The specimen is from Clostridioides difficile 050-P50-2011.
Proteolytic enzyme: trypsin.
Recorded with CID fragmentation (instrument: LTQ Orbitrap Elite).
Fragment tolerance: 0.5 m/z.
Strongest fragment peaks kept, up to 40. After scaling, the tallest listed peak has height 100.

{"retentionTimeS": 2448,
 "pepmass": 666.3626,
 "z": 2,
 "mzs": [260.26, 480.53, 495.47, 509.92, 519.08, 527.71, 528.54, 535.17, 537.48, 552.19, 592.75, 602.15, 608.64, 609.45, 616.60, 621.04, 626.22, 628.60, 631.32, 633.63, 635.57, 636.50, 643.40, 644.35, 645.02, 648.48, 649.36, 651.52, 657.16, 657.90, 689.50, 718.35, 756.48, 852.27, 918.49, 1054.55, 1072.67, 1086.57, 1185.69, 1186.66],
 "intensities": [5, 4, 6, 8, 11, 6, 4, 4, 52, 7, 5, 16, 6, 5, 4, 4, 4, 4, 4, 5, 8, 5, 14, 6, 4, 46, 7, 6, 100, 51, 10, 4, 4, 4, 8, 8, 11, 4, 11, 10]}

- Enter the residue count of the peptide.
  The peptide is 11 residues long.

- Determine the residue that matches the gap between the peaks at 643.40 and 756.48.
  Observed difference: 113.08. Matching residue: leucine or isoleucine (L/I). Residue mass: 113.08.

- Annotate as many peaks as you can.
  260.26 y2
689.50 y6
537.48 y9++
602.15 y10++
643.40 b5
756.48 b6
1072.67 b9
1185.69 b10
1054.55 b9-H2O
657.16 precursor-H2O++
644.35 b5 isotope
1186.66 b10 isotope

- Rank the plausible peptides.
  {"EELRDINTTLK": "99%"}

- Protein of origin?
  Phage protein (SAMEA1402399_02943, A0AB74QEW7), residues 177 to 187 (other genes whose proteins hold it: 3).

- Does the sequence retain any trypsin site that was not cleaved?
  The missed-cleavage count is 1, with no cut after R4.

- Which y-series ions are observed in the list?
  y2, y6, y9 and y10.